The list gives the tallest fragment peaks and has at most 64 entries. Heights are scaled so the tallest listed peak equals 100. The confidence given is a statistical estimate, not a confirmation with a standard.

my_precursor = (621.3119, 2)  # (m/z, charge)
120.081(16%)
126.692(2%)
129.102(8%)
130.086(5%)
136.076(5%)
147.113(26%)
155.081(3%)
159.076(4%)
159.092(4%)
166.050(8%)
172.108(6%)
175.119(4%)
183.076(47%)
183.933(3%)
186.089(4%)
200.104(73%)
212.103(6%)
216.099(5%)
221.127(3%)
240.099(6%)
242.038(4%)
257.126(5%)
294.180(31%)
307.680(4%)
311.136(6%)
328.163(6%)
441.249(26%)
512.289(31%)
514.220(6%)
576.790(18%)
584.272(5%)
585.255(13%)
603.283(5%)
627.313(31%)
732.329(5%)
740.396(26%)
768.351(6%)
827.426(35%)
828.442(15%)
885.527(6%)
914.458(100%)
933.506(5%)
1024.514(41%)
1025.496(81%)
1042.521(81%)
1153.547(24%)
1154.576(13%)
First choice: AQQSSLDAFFK (99%)
Mods: none
Elemental formula: C56H84N14O18
Share of listed intensity explained: 84%
Cleavages seen: 9 of 10
Organism: Trichoplusia ni
Observed mass: 1240.609 Da
Annotation:
120.081 → imm. F
129.102 → y1-18
130.086 → y1-17
147.113 → y1
172.108 → a2
183.076 → b2-17
200.104 → b2
216.099 → int(QS)
257.126 → int(QQ)
294.180 → y2
311.136 → b3-17
328.163 → b3
441.249 → y3
512.289 → y4
576.790 → y10-18(2+)
627.313 → y5
740.396 → y6
827.426 → y7
914.458 → y8
1024.514 → y9-18
1025.496 → y9-17
1042.521 → y9
1153.547 → y10-17

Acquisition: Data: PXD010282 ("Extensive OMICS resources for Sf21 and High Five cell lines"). The study covers Spodoptera frugiperda and Trichoplusia ni. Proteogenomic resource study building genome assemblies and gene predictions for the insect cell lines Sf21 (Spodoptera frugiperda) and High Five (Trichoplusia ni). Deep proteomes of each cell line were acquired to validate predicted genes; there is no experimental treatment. Sample details: strain: High Five; material: cells; extract: tryptic peptides, high pH reversed-phase prefractionated; method: MaxQuant Andromeda peak list, HCD FTMS. The proteins were cleaved with trypsin. Where isotope peaks gave a fragment's charge, it was converted to its singly charged m/z.